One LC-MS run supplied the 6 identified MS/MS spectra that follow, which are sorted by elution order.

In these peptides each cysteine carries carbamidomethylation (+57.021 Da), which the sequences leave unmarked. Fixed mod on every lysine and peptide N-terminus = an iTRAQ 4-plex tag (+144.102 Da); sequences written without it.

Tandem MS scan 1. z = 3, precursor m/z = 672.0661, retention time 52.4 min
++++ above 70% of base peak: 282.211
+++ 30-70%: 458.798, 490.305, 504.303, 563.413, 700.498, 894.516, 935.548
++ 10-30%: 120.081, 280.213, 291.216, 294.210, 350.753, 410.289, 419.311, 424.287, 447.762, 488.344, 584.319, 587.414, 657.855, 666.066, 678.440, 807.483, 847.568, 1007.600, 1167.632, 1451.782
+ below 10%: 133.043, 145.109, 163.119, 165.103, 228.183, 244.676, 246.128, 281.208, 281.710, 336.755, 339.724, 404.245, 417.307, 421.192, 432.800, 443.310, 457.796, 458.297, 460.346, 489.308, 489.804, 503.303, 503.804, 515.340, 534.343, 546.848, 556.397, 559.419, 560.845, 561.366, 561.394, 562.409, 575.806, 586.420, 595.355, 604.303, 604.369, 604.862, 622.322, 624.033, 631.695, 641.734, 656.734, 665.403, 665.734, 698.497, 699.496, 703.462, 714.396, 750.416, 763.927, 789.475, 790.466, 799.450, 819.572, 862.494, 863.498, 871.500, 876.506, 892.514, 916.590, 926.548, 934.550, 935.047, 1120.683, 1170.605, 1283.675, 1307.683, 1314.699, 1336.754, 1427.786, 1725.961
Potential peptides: {"KAVLFCLSEDKK": 0.99}
Molecular formula: C80[13C]12H156N20[15N]4O23S
Share of listed intensity explained: 68%
Protein match: Cofilin-1 (CFL1, P23528)
Protein positions: 34-45
Peak assignments: imm F (120.08) | imm C(cam) (133.04) | whole tag (145.11) | b2^2+ (244.68) | y2^2+ (282.21) | y1 (291.22) | b3^2+ (294.21) | y3^2+ (339.72) | b4^2+ (350.75) | y4^2+ (404.25) | b1 (417.31) | int. LFC (421.19) | b5^2+ (424.29) | y5^2+ (447.76) | a2 (460.35) | b2 (488.34) | b6^2+ (504.30) | a3 (559.42) | b7^2+ (560.85) | y2 (563.41) | y7-17^2+ (575.81) | y7^2+ (584.32) | b3 (587.41) | b8-18^2+ (595.36) | int. SEDK (604.30) | y8^2+ (657.86) | precursor-18^3+ (666.07) | y3 (678.44) | b4 (700.50) | y9^2+ (714.40) | y10^2+ (763.93) | y4-18 (789.48) | y11^2+ (799.45) | y4 (807.48) | a5 (819.57) | b5 (847.57) | b11^2+ (862.49) | y5-18 (876.51) | y5 (894.52) | b6 (1007.60) | b7 (1120.68) | y7 (1167.63) | y8 (1314.70) | b9 (1336.75) | y9 (1427.79) | b10 (1451.78)

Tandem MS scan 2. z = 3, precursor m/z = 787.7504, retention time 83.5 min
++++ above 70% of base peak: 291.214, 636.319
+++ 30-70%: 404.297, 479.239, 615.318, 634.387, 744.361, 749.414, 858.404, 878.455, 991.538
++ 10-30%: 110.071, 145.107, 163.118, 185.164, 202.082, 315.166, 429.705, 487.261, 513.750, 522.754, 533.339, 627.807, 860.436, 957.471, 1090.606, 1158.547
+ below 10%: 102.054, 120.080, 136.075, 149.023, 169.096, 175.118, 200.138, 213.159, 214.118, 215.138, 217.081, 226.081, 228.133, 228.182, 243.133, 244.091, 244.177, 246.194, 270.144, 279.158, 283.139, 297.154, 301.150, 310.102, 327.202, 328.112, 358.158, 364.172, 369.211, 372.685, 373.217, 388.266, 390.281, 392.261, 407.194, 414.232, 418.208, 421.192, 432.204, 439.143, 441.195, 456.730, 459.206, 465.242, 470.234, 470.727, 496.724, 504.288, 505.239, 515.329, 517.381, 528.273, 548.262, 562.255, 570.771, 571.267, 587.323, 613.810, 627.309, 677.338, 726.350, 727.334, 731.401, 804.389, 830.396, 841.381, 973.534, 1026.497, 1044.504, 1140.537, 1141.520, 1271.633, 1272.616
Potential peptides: {"VENQENVSNLVIEDTELK": 0.99}
Molecular formula: C95[13C]6H169N25[15N]2O37
Share of listed intensity explained: 59%
Protein match: Adenylyl cyclase-associated protein 1 (CAP1, Q01518)
Protein positions: 331-348
Peak assignments: imm E (102.05) | whole tag (145.11) | int. LV-28 (185.16) | int. NL-28 (200.14) | int. SN (202.08) | int. LV (213.16) | int. NV (214.12) | int. IE-28 (215.14) | int. DT (217.08) | int. EN-18 (226.08) | int. NL (228.13) | int. IE (243.13) | int. EN (244.09) | b1 (244.18) | int. NVS-18 (283.14) | y1 (291.21) | int. SNL-18 (297.15) | int. NVS (301.15) | int. SNL (315.17) | int. NLV (327.20) | int. IED (358.16) | b2 (373.22) | y2 (404.30) | int. VSNL (414.23) | int. IEDT (459.21) | b3-17 (470.23) | b3 (487.26) | y3-18 (515.33) | y3 (533.34) | a4 (587.32) | b4 (615.32) | y4 (634.39) | b5-18 (726.35) | b5-17 (727.33) | y5-18 (731.40) | b5 (744.36) | y5 (749.41) | b6-17 (841.38) | b6 (858.40) | y6 (878.46) | b7 (957.47) | y7-18 (973.53) | y7 (991.54) | b8-18 (1026.50) | b8 (1044.50) | y8 (1090.61) | b9-18 (1140.54) | b9-17 (1141.52) | b9 (1158.55) | b10 (1271.63)

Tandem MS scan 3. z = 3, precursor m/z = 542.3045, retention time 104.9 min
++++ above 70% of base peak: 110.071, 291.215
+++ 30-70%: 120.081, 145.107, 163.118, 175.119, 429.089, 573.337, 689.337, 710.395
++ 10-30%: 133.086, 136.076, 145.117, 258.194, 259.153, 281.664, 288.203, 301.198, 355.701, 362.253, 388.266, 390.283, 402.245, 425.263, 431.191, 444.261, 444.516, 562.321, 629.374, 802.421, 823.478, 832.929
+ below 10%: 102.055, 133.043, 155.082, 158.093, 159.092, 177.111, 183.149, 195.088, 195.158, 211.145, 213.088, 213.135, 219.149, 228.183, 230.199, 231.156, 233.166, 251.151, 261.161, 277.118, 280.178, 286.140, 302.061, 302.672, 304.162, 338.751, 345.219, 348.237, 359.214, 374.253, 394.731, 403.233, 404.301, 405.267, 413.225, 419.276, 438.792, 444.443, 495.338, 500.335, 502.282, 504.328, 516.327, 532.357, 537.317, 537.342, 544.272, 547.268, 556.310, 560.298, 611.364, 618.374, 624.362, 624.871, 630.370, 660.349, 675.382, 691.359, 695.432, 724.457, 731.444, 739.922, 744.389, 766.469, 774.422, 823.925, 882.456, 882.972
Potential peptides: {"NPGFEIIHGLLDR": 0.99}
Molecular formula: C71[13C]3H117N20[15N]O20
Share of listed intensity explained: 37%
Protein match: Phenylalanine--tRNA ligase beta subunit (FARSB, Q9NSD9)
Protein positions: 505-517
Peak assignments: imm E (102.06) | imm H (110.07) | imm F (120.08) | y1-17 (158.09) | y1 (175.12) | a1 (231.16) | b1 (259.15) | y6^2+ (355.70) | y3 (403.23) | b3 (413.23) | int. PGFE (431.19) | y5-17 (556.31) | b4 (560.30) | y5 (573.34) | b5 (689.34) | y6 (710.40) | a6 (774.42) | b6 (802.42) | y7 (823.48)

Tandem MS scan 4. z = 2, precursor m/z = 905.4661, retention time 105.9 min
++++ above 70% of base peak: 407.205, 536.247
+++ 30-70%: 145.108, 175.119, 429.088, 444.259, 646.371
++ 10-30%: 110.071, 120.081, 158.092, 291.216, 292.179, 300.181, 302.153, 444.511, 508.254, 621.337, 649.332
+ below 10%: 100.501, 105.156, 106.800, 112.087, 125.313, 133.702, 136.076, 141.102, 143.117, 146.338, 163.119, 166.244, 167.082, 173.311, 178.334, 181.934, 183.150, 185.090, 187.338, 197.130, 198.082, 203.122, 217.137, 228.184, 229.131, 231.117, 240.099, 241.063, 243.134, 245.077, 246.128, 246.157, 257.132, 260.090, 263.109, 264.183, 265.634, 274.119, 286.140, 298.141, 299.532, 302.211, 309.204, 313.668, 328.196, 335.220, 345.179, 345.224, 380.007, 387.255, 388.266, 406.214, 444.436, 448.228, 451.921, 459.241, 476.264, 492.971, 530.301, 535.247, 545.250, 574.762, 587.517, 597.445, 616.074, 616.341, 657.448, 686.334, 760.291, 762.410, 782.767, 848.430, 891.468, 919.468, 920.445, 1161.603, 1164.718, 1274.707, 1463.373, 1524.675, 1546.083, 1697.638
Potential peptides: {"FDEILEASDGIMVAR": 0.99}
Molecular formula: C76[13C]3H128N19[15N]O26S
Share of listed intensity explained: 65%
Protein match: Pyruvate kinase PKM (PKM, P14618)
Protein positions: 280-294
Peak assignments: imm R-17 (112.09) | imm F (120.08) | whole tag (145.11) | y1-17 (158.09) | y1 (175.12) | int. MV-28 (203.12) | y2-17 (229.13) | int. MV (231.12) | int. EI (243.13) | int. DE (245.08) | y2 (246.16) | int. SDG (260.09) | a1 (264.18) | int. DGI (286.14) | b1 (292.18) | int. GIM (302.15) | y3-17 (328.20) | y3 (345.22) | b2 (407.21) | y4-17 (459.24) | y4 (476.26) | a3 (508.25) | b3 (536.25) | a4 (621.34) | y6 (646.37) | b4 (649.33) | b5 (762.41) | y8 (848.43) | y9 (919.47) | y11 (1161.60)

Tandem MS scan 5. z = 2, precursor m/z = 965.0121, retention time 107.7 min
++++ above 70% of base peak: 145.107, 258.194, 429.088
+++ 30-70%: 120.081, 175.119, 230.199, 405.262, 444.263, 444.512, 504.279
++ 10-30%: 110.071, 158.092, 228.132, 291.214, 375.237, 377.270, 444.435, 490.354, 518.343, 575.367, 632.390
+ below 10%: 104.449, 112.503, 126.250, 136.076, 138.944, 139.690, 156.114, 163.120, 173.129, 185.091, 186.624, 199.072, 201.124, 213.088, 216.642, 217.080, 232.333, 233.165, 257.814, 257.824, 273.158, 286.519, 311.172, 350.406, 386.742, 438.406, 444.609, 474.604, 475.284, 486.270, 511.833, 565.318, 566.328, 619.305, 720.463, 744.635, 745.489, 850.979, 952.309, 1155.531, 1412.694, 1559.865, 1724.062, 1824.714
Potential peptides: {"LFIGGLSFETTDESLR": 0.99}
Molecular formula: C84[13C]3H137N20[15N]O28
Share of listed intensity explained: 47%
Peak assignments: imm F (120.08) | y1-17 (158.09) | int. LS-28 (173.13) | y1 (175.12) | int. TD-18 (199.07) | int. LS (201.12) | int. TD (217.08) | a1 (230.20) | b1 (258.19) | y3 (375.24) | a2 (377.27) | b2 (405.26) | y4-18 (486.27) | a3 (490.35) | y4 (504.28) | b3 (518.34) | b4 (575.37) | y5 (619.31) | b5 (632.39)

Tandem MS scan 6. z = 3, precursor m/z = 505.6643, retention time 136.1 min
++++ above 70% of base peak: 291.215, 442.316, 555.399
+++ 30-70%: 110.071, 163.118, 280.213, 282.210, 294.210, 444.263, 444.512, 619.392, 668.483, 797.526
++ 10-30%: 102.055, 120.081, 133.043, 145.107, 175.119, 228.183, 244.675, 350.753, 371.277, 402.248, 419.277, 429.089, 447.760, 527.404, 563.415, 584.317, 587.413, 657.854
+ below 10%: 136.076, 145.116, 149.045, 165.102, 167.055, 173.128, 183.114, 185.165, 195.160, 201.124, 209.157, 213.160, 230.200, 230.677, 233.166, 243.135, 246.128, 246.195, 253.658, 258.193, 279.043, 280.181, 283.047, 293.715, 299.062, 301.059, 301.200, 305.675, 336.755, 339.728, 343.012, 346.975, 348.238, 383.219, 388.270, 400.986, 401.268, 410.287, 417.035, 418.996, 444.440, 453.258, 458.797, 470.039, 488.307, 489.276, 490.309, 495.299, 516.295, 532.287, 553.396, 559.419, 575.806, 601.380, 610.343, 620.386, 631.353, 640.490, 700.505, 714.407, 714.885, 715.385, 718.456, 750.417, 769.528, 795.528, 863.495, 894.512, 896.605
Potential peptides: {"LIALLEVLSQK": 0.99}
Molecular formula: C65[13C]6H127N15[15N]2O18
Share of listed intensity explained: 40%
Peak assignments: imm E (102.06) | a1 (230.20) | y3^2+ (253.66) | b1 (258.19) | y1 (291.22) | b2 (371.28) | y2-17 (402.25) | y2 (419.28) | b3 (442.32) | y3-17 (489.28) | a4 (527.40) | b4 (555.40) | y4-18 (601.38) | y4 (619.39) | y10-18^2+ (620.39) | a5 (640.49) | b5 (668.48) | y5 (718.46) | a6 (769.53) | b6 (797.53) | b7 (896.61)

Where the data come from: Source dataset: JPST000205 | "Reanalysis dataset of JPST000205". Sampled organism(s): Homo sapiens. Recorded for this sample: strain: HCT116; material: cells; health: colorectal cancer; itraq mix: metastatic clone (116, 117) vs non-metastatic parent clone (114, 115). Proteins were cut into peptides with trypsin. The instrument was LTQ Orbitrap Velos.